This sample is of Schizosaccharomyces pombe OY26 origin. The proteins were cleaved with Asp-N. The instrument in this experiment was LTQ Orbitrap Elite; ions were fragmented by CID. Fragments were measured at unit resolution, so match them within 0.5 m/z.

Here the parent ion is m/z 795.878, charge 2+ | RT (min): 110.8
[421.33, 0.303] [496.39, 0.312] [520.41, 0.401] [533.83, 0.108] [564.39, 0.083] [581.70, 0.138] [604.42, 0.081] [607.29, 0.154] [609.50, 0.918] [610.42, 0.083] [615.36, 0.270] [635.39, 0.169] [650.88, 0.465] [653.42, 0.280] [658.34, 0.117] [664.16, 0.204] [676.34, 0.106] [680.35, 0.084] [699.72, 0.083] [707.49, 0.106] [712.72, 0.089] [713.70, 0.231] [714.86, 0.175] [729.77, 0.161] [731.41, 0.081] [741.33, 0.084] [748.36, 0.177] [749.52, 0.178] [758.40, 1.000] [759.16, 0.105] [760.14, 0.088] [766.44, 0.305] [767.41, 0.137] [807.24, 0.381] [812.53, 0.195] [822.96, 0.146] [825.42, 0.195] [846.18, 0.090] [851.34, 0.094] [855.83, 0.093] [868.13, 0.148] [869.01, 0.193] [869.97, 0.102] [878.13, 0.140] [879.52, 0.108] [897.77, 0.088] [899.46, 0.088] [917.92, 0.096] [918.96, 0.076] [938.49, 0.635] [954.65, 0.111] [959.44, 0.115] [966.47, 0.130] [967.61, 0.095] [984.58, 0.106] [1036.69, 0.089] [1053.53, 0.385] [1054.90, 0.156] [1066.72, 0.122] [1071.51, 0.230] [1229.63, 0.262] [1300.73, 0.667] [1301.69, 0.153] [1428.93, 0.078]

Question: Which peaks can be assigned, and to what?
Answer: {"653.42": "y6", "766.44": "y7 +I", "984.58": "y9 +SM", "1071.51": "y10 +S", "731.41": "y13²⁺ +QYV", "421.33": "b3 +[Acetyl]-SQY", "520.41": "b4 +V", "607.29": "b5 +S", "825.42": "b7 +SM", "938.49": "b8 +I", "1066.72": "b9 +K", "1229.63": "b10 +Y", "1300.73": "b11 +A", "650.88": "b11²⁺", "1428.93": "b12 +Q", "758.40": "b13²⁺ +S", "635.39": "y6-H2O", "879.52": "y8-H2O", "676.34": "b6-H2O", "767.41": "y7+i", "1301.69": "b11+i"}

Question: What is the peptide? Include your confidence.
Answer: [Acetyl]-SQYVSSMIKYAQSG
Chance of being right: 99%

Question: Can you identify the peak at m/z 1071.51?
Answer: The peak at m/z 1071.51 comes from y10, that is, the last 10 residues (SSMIKYAQSG), charge 1+.

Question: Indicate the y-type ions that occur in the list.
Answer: y6, y7, y9, y10 and y13.

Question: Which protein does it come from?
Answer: Staphylococcal nuclease domain-containing protein 1 (snd1, Q9Y7U7), residues 2 to 15.